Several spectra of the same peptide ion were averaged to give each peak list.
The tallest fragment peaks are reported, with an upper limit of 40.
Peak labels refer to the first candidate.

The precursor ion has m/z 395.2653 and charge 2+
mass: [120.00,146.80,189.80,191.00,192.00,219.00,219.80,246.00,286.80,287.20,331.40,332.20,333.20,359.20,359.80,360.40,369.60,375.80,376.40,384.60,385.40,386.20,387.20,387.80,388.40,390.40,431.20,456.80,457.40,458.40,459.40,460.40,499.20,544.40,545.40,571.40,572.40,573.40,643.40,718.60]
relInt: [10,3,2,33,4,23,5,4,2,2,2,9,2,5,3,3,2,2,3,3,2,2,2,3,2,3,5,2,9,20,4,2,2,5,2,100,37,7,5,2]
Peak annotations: y2 = 246.00, y3 = 359.20, y4 = 458.40, y5 = 571.40, y6 = 718.60, y6^2 = 359.80, b2 = 219.00, b3 = 332.20, b4 = 431.20, b5 = 544.40, b6 = 643.40, a2 = 191.00, parent-18^2 = 386.20, immonium F = 120.00, y4 13C = 459.40, y5 13C = 572.40
Putative peptide: AFLVLVK
Confidence: 0.99
Alternatives: nothing close
Molecular formula: C40H68N8O8; Calculated mass: 788.5160 Da; Order not shown by the fragments: none

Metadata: The sample was sourced from Danio rerio. Method used for fragmentation: CID. MS2 resolution: low (0.5 m/z tolerance).